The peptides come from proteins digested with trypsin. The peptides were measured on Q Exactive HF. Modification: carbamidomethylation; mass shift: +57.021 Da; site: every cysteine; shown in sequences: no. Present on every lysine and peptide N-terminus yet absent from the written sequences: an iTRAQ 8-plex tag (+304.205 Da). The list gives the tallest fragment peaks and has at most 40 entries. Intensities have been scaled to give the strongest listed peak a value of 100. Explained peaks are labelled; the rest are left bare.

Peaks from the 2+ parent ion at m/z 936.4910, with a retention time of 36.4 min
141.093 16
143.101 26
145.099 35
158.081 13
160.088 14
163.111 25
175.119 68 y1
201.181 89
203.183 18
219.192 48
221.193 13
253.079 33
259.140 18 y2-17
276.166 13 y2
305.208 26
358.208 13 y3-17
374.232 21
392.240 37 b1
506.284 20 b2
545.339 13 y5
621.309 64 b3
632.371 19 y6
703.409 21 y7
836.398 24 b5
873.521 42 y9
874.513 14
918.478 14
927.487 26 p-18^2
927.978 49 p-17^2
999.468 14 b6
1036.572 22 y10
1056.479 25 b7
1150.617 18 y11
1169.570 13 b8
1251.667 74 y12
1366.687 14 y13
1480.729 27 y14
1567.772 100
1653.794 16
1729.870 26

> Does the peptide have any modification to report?
Negative.

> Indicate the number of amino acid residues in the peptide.
15 residues in total.

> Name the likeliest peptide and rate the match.
SNDTNYGLASGIVTR
Match probability: 99%

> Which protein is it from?
Retinal dehydrogenase 1 (C7M84_018792, A0A423SGM7), residues 455 to 469.

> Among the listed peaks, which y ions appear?
y1, y2, y5, y6, y7, y9, y10, y11, y12, y13 and y14.

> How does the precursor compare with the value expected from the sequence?
Expected m/z 936.4919; deviation -0.9 ppm.